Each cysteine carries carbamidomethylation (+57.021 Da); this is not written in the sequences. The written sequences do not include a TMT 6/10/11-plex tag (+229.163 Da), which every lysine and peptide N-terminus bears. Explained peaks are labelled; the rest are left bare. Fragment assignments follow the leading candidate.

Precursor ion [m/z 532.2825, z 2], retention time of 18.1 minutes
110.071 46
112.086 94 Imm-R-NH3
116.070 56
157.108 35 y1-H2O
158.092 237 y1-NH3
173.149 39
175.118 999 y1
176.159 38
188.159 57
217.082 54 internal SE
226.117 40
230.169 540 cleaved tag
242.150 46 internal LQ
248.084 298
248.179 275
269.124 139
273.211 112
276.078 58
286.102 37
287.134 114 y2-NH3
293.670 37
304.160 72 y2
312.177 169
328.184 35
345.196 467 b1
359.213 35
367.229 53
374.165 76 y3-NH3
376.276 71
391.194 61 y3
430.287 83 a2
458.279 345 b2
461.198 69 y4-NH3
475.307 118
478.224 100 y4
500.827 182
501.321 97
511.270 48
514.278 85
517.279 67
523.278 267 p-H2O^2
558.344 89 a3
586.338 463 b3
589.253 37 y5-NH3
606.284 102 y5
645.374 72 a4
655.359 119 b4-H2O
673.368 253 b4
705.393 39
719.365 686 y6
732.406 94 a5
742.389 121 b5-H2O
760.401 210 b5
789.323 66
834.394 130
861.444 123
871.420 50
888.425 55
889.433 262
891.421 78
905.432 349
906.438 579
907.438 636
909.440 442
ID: DLQSSER
ID confidence: 99%
Mods: only the fixed ones | Theoretical neutral mass: 1062.5508 Da | Cleavages seen: 6 of 6 | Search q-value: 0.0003 | Source protein: Serine/arginine repetitive matrix protein 2 (Srrm2, Q8BTI8) | Location: 2663-2669

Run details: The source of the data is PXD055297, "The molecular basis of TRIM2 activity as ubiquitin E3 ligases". The study covers Homo sapiens and Mus musculus. Experimental condition: method: TMT isobaric labelling, high pH reversed-phase fractionation, nanoLC-MS/MS DDA; fraction: fraction 3. The protein sample was treated with trypsin for digestion. The method of fragmentation was HCD.